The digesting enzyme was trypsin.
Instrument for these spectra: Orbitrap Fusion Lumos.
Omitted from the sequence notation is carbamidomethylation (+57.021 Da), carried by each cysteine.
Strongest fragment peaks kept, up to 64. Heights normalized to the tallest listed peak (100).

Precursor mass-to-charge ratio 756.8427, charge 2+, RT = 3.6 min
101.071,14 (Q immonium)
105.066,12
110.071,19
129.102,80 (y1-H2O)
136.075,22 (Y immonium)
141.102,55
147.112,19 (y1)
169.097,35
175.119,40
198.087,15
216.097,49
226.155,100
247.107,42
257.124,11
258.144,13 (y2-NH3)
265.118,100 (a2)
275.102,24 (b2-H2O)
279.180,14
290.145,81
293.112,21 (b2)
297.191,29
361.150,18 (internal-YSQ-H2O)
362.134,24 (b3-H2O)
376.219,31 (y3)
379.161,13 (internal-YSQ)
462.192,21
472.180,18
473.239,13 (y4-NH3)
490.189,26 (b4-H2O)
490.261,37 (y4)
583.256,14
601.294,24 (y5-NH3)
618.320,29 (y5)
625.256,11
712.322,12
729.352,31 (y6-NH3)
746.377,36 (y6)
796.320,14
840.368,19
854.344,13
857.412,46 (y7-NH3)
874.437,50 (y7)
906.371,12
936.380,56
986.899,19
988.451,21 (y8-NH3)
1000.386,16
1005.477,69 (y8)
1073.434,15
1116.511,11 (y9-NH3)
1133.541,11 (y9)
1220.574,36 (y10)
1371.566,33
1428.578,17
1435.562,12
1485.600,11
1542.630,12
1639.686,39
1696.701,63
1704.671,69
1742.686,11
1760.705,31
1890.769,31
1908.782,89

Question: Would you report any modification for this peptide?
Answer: Modifications to report: none.

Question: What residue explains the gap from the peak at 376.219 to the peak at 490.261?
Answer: The gap comes to 114.042. The residue that fits is asparagine (N), residue mass 114.043.

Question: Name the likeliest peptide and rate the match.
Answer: EYSQMQQQNTQK
Posterior probability: 0.99

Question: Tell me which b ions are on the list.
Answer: b2.

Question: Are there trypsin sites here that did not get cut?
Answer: No.